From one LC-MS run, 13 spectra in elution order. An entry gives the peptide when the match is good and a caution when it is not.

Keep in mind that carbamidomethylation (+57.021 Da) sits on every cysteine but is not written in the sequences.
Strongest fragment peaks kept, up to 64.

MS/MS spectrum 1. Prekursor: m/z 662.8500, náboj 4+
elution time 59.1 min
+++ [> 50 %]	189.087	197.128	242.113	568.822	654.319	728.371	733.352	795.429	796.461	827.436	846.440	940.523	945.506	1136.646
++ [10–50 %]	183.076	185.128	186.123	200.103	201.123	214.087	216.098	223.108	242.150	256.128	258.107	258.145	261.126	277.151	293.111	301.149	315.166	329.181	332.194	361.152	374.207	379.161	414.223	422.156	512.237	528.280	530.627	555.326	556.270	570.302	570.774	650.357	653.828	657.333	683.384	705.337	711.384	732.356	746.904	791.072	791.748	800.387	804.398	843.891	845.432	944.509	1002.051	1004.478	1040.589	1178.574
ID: STAQQELDGKPASPTPVIVASHTANK selected as M+1 - 0.90
Elemental formula: C113H187N33O40; Calculated monoisotopic mass: 2646.3613 Da; Protein's organism: Homo sapiens; Residues whose order the peaks leave open: S1-T2, A3-E6, D8-K10, S13-T15, P16-V17, H22-T23, A24-K26
Peak assignments: y8 = 827.436; y11 = 1136.646; y7 = 728.371; y11^2 = 568.822; int. PV = 197.128; b2 = 189.087; y9 = 940.523; b3-18 = 242.113; y16^2 = 795.429; y19^2 = 945.506; y6 = 657.333; int. AQ = 200.103; b17-18^2 = 845.432; int. GK = 186.123; int. QE = 258.107; int. PAS = 256.128; y16^3 = 530.627; y8^2 = 414.223; y14^2 = 711.384; int. TAQ = 301.149; y20^2 = 1002.051; y3 = 332.194; y3-17 = 315.166; y15^2 = 746.904; int. VAS = 258.145; y5 = 570.302

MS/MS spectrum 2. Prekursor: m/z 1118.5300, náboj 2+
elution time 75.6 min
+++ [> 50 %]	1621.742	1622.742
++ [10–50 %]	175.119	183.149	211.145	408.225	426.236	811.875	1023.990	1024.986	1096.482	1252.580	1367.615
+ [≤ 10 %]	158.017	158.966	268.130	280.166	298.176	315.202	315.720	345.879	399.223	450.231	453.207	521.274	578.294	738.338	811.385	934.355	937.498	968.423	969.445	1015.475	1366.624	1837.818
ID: STPLSQPSANGVQTEGLDYDR selected as M+1 - 0.90
Elemental formula: C93H147N27O37; Calculated monoisotopic mass: 2234.0451 Da; Protein's organism: Homo sapiens; Residues whose order the peaks leave open: S1-T2, P3-L4, S5-Q6, P7-A9, G11-V12, T14-E15, G16-D18, Y19-D20
Peak assignments: y15 13C = 1622.742; y15 = 1621.742; int. PLSQ = 426.236; y11 = 1252.580; y19^2 = 1023.990; y9 = 1096.482; y1 = 175.119; y6 = 738.338; b3-18 = 268.130; y12 = 1366.624; y8 = 968.423; int. PLS = 298.176; b4 = 399.223; y3 = 453.207; y19-17^2 = 1015.475; int. PLS-18 = 280.166

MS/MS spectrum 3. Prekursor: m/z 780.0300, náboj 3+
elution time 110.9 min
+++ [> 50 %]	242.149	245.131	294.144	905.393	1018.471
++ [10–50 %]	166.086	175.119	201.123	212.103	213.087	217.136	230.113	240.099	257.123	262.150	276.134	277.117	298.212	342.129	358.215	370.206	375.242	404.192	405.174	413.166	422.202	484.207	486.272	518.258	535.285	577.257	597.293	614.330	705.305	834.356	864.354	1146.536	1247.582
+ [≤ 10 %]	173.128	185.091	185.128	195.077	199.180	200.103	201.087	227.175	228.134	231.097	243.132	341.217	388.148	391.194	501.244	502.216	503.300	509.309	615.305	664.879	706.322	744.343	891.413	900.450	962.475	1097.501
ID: ETEAALEFAQTQLAEQGEESR selected as M+1 - 0.70; or ETEAALEFAQ(+0.98)TQLAEQGEESR - 0.20
A deamidated peptide is hard to tell from a heavier isotope of the unmodified one.
Protein's organism: Homo sapiens
Peak assignments, assuming the first: y8 = 905.393; y9 = 1018.471; y7 = 834.356; y5 = 577.257; b5-18 = 484.207; b4-18 = 413.166; y1 = 175.119; y2 = 262.150; y11 = 1247.582; b3-18 = 342.129; y10 = 1146.536; b2-18 = 213.087; b6-18 = 597.293; b7 = 744.343; b8 = 891.413; b2 = 231.097; b5 = 502.216; y3 = 391.194

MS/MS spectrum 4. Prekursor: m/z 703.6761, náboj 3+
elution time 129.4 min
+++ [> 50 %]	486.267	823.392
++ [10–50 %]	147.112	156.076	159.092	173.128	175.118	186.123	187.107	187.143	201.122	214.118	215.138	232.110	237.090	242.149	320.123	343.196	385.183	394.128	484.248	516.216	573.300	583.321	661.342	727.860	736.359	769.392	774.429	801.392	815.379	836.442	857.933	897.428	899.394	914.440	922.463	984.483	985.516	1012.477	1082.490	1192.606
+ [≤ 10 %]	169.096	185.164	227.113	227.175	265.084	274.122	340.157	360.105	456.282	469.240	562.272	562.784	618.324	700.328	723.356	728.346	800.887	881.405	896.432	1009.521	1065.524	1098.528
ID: TLQLDEDVLCVSYSPNQK - 0.99
Elemental formula: C90H145N23O33S; Calculated monoisotopic mass: 2108.0096 Da; Protein's organism: Homo sapiens; Residues whose order the peaks leave open: T1-L2, D5-D7, P15-Q17
Peak assignments: y7 = 823.392; y4 = 486.267; a2 = 187.143; y9 = 1082.490; y5 = 573.300; y8 = 922.463; y6 = 736.359; b8 = 914.440; b7 = 815.379; b2 = 215.138; y1 = 147.112; int. LQ = 242.149; b3 = 343.196; int. VS = 187.107; b8-17 = 897.428; int. VS-18 = 169.096; b8-18 = 896.432; int. LC = 274.122; y4-17 = 469.240; int. DED = 360.105; b4 = 456.282; b9-18 = 1009.521

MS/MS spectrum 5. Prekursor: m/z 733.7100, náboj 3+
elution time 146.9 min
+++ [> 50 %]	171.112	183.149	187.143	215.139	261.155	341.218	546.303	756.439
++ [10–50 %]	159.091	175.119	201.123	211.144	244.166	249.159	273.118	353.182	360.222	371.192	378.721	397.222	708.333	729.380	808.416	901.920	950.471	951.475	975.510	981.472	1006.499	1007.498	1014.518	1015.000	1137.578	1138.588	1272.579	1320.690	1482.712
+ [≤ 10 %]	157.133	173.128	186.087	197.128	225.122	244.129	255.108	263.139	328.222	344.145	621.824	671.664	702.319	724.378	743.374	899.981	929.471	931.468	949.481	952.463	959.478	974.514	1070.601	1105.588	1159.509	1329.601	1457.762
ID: AVDDLN(+0.98)LHSYSNLPIWVNK - 0.65; or AVDDLNLHSYSNLPIWVNK selected as M+1 - 0.30
A deamidated peptide is hard to tell from a heavier isotope of the unmodified one.
Protein's organism: Homo sapiens
Peak assignments, assuming the first: y6 = 756.439; b2 = 171.112; y2 = 261.155; y4 = 546.303; imm W = 159.091; y17^2 = 1015.000; y3 = 360.222; y17-17^2 = 1006.499; y11 = 1320.690; int. PIW = 397.222; y6^2 = 378.721; y12^2 = 729.380; y15^2 = 899.981; y9 = 1070.601; y12 = 1457.762; int. DDL = 344.145; y2-17 = 244.129

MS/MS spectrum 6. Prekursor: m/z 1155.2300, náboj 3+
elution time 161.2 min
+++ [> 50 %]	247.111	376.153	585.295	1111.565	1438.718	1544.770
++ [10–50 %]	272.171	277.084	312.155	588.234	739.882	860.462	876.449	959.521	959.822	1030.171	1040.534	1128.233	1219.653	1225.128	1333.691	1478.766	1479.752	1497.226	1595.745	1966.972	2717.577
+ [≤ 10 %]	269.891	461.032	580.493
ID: VM(+15.99)EPDPNSENIAAISQSSVGSDLFVFKPSEPR - 0.90
Elemental formula: C150H235N39O53S; Calculated monoisotopic mass: 3462.6613 Da; Protein's organism: Homo sapiens; Residues whose order the peaks leave open: V1-M2, P4-D5, P6-E9, N10-I11, S15-Q16, S17-V19, G20-F24, F26-K27, P28-E30, P31-R32
Peak assignments: y27^2 = 1438.718; y5 = 585.295; b2 = 247.111; y29^2 = 1544.770; b3 = 376.153; y21^2 = 1111.565; b5 = 588.234; y2 = 272.171; y29^3 = 1030.171; y18 = 1966.972; y7 = 860.462; y16^2 = 876.449; y13^2 = 739.882; y19^2 = 1040.534; int. M(+15.99)E = 277.084; y13 = 1478.766; y23^2 = 1225.128; b3-64 = 312.155; y8 = 959.521

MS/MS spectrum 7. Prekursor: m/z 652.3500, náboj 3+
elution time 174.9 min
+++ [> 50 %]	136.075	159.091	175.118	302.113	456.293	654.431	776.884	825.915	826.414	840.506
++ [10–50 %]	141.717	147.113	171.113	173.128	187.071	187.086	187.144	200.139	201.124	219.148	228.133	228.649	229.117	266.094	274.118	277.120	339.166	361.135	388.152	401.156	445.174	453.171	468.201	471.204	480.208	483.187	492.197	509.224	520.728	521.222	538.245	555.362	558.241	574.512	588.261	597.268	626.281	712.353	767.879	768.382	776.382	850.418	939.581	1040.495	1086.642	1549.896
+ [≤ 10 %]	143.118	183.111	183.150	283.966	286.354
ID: SSQLNNPQFVWVVPALR - 0.90
Elemental formula: C90H139N25O24; Calculated monoisotopic mass: 1954.0425 Da; Protein's organism: Homo sapiens; Residues whose order the peaks leave open: S1-Q8, P14-L16
Peak assignments: y7 = 840.506; y4 = 456.293; imm W = 159.091; y6 = 654.431; y1 = 175.118; y5 = 555.362; y9 = 1086.642; y8 = 939.581; b6-18 = 626.281; y4^2 = 228.649

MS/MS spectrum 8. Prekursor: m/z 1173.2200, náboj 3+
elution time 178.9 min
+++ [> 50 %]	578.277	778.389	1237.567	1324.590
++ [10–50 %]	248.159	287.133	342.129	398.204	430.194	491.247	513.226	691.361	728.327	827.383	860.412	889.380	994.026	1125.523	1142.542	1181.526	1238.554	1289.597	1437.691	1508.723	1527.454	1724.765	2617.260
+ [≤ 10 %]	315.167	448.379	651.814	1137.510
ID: SNLDPSNVDSLFYAAQASQALSGCEISISNETK selected as M+1 - 0.90
Elemental formula: C148H234N40O57S; Calculated monoisotopic mass: 3515.6362 Da; Protein's organism: Homo sapiens; Residues whose order the peaks leave open: S1-L3, P5-N7, D9-L11, Y13-Q19, G23-I26, N30-E31, T32-K33
Peak assignments: y7 = 778.389; y5 = 578.277; y12 = 1324.590; y11 = 1237.567; y14 = 1508.723; y13 = 1437.691; b12 = 1289.597; b11 = 1142.542; int. PSNVD = 513.226; b4 = 430.194; int. QAS = 287.133; b8 = 827.383; b11-17 = 1125.523; y6 = 691.361; int. PSNV = 398.204; b7 = 728.327; y4 = 491.247; y2 = 248.159; b3 = 315.167

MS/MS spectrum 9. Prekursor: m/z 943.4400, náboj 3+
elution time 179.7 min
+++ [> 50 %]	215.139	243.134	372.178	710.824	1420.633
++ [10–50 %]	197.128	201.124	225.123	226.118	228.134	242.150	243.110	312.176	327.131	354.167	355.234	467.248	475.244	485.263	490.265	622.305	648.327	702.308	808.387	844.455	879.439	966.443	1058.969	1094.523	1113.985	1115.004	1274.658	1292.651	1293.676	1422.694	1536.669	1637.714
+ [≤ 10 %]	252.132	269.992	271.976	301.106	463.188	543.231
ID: ELELVQN(+0.98)AFFTDPNDQSAWFYHR - 0.55; or ELELVQNAFFTDPNDQSAWFYHR selected as M+1 - 0.35
Protein's organism: Homo sapiens
Peak assignments, assuming the first: y11 = 1420.633; b3 = 372.178; a2 = 215.139; y11^2 = 710.824; b2 = 243.134; b3-18 = 354.167; b2-18 = 225.123; b4-18 = 467.248; y6 = 879.439; y7 = 966.443; y8 = 1094.523; y2 = 312.176; y4 = 622.305; int. DPN = 327.131; y5 = 808.387; int. VQ = 228.134; y18-18^2 = 1113.985; y3 = 475.244; b4 = 485.263; y11-17^2 = 702.308; y17^2 = 1058.969

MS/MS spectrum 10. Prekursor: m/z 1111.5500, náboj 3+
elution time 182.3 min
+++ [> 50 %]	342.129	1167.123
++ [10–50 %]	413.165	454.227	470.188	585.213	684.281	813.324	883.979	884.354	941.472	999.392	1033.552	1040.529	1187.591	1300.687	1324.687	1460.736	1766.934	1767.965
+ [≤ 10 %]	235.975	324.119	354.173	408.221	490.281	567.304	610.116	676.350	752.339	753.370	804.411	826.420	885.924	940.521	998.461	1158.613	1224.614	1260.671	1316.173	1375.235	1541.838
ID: DPEAGDVEADPGLADLPQQLLFVHQGETELK selected as M+1 - 0.90
Elemental formula: C146H227N37O52; Calculated monoisotopic mass: 3330.6256 Da; Protein's organism: Homo sapiens; Residues whose order the peaks leave open: D1-E3, P11-L13, A14-D15, P17-Q18, Q19-L20, G26-E27, T28-K31
Peak assignments: y21^2 = 1167.123; b3 = 342.129; y15 = 1766.934; b7 = 684.281; y10 = 1187.591; b6 = 585.213; y8 = 941.472; b10 = 999.392; b4 = 413.165; b5 = 470.188; int. DLPQ = 454.227; y15^2 = 883.979; b8 = 813.324; y24^2 = 1324.687; b9 = 884.354; y11 = 1300.687; y9 = 1040.529; y18^2 = 1033.552; y24-17^2 = 1316.173; y21-17^2 = 1158.613; y6 = 676.350; int. PQQ = 354.173; y16^2 = 940.521; y7 = 804.411; b3-18 = 324.119; y13 = 1541.838; y4 = 490.281

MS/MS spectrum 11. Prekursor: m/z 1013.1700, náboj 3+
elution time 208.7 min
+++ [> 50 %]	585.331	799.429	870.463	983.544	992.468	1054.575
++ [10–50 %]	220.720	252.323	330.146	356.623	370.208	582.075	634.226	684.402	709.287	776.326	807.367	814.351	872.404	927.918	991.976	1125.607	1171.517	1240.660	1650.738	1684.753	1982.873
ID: (+43.01)-AAPMTPAARPEDYEAALNAALADVPELAR - 0.90
Elemental formula: C131H209N37O44S; Calculated monoisotopic mass: 3036.4975 Da; Protein's organism: Homo sapiens; Residues whose order the peaks leave open: A1-N18, P25-R29
Peak assignments: b19^2 = 992.468; y5 = 585.331; y8 = 870.463; y7 = 799.429; y10 = 1054.575; y9 = 983.544; int. PMT = 330.146; y6 = 684.402; y11 = 1125.607; int. AALN = 370.208

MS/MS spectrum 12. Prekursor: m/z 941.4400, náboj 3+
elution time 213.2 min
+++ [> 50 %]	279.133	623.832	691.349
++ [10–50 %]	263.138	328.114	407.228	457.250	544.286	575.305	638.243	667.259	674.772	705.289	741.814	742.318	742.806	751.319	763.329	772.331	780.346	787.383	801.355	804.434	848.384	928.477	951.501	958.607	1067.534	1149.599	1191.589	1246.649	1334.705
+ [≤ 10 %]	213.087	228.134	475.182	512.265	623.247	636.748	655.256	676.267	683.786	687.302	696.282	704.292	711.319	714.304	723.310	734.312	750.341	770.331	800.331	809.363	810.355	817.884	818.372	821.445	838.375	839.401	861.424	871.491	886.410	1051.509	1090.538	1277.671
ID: IAEQDFSYFFPDDPPTFIFSPANR selected as M+1 - 0.50; or IAEQ(+0.98)DFSYFFPDDPPTFIFSPANR - 0.35
A deamidated peptide is hard to tell from a heavier isotope of the unmodified one.
Protein's organism: Homo sapiens
Peak assignments, assuming the first: y11^2 = 623.832; y6 = 691.349; y10 = 1149.599; y11 = 1246.649; y7 = 804.434; int. PDD = 328.114; y4 = 457.250; y8 = 951.501; y14^2 = 787.383; y5 = 544.286; y10^2 = 575.305; int. FPDD = 475.182; b6-17 = 687.302

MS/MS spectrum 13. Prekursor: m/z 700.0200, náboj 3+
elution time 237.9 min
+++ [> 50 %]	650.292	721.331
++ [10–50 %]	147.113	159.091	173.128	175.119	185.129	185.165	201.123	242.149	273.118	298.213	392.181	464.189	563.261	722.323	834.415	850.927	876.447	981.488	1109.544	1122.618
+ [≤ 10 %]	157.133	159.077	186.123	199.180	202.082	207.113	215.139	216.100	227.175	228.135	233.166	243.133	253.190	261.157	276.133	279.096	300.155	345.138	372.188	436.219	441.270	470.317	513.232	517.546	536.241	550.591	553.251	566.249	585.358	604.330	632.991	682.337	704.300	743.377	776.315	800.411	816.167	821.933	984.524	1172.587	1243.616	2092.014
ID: YDLLVSNAIQFLASVCER - 0.90
Elemental formula: C93H148N24O29S; Calculated monoisotopic mass: 2097.0565 Da; Protein's organism: Homo sapiens; Residues whose order the peaks leave open: Y1-D2, L4-V5, S6-A8, C16-E17
Peak assignments: y6 = 721.331; y5 = 650.292; int. AI = 185.129; y8 = 981.488; y9 = 1109.544; y7 = 834.415; y1 = 175.119; b3 = 392.181; b8 = 876.447; int. SNA = 273.118; y4 = 563.261; y3 = 464.189; int. IQ = 242.149; int. AI-28 = 157.133; b5 = 604.330; int. VSNA = 372.188; int. DLLV = 441.270; int. QF = 276.133; int. LL = 227.175; b2 = 279.096; int. LL-28 = 199.180; int. FL = 261.157; int. SN = 202.082; int. FL-28 = 233.166; int. AS = 159.077; y6-17 = 704.300

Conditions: The sample was obtained from Homo sapiens. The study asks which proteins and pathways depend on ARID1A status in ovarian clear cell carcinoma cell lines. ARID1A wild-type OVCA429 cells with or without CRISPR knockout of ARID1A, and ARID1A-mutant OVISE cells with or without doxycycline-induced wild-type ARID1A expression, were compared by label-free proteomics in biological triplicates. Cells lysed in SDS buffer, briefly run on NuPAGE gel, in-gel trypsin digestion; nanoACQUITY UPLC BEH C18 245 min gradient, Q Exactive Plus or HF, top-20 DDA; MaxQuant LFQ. Sample details: material: cultured cells; medium: RPMI 1640 with 10% fetal calf serum. The protease here was trypsin. The data were collected using HCD fragmentation.